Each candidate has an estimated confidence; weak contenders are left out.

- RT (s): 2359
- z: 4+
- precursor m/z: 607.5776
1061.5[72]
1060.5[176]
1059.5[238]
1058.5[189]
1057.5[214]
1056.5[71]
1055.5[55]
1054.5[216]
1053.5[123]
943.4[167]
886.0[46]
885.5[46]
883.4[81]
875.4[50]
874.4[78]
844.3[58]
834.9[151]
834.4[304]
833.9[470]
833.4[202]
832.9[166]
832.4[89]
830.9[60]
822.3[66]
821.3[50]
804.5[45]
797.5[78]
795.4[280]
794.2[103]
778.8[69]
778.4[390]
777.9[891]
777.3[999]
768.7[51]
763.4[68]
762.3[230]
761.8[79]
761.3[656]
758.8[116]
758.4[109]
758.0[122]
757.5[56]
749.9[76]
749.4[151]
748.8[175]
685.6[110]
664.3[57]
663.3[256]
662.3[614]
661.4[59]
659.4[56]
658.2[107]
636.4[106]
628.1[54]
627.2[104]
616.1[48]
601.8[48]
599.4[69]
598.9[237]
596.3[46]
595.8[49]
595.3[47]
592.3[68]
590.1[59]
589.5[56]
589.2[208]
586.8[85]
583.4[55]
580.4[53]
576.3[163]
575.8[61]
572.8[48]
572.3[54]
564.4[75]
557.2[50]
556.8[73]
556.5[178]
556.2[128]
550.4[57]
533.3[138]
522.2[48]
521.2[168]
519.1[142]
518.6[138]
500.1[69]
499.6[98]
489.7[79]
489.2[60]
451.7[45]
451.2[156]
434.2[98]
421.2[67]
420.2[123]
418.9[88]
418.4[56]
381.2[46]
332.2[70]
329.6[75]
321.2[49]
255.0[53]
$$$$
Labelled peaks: 434.2 = y3 or b1, 518.6 = y11³⁺, 521.2 = y4, 522.2 = y4 iso1, 533.3 = b2, 556.5 = y12³⁺, 658.2 = y5, 659.4 = y5 iso1, 662.3 = b3, 663.3 = b3 iso1, 748.8 = y10²⁺, 761.3 = b4, 777.3 = y11²⁺, 821.3 = y6, 833.9 = y12²⁺, 874.4 = b5, 875.4 = b5 iso1, 883.4 = y13²⁺, 885.5 = b11²⁺, 1059.5 = b8, 1060.5 = b8 iso1
Suggested sequence: [+304.2071]-EVEVIGGADK[+304.2071]YHSVC[+57.0215]R [confident]
Modifications: a TMTpro tag on the N-terminus, a TMTpro tag on K10 and carbamidomethylation on C15; Molecular formula: C93[13C]14H173N25[15N]4O32S; Calculated mass: 2426.2873 Da; Matched intensity: 35%; Bonds covered: 9 of 15; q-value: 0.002; From protein: Thymidine kinase, cytosolic (TK1, P04183); Measured neutral mass: 2426.281 Da; Residues whose order the peaks leave open: E1-V2, G7-A8, D9-K10, S13-R16

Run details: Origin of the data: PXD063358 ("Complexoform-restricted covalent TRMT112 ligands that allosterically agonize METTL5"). The specimen is from Homo sapiens. Experimental condition: strain: Ramos; material: cells; extract: streptavidin enrichment of probe-labelled proteins (protein-directed ABPP); method: TMT multiplex, MS3, Orbitrap; multiplexed conditions: DMSO or competitors FWG-1A, FWG-1B, FWG-2A, FWG-2B (50 µM, 3 h) followed by alkyne probes FWG-3A, FWG-3B, FWG-4A, FWG-4B (10 µM, 1 h); fraction: 07. Proteolysis: trypsin. Fragmentation: CID. Low-resolution MS/MS; allow 0.5 m/z on fragment masses.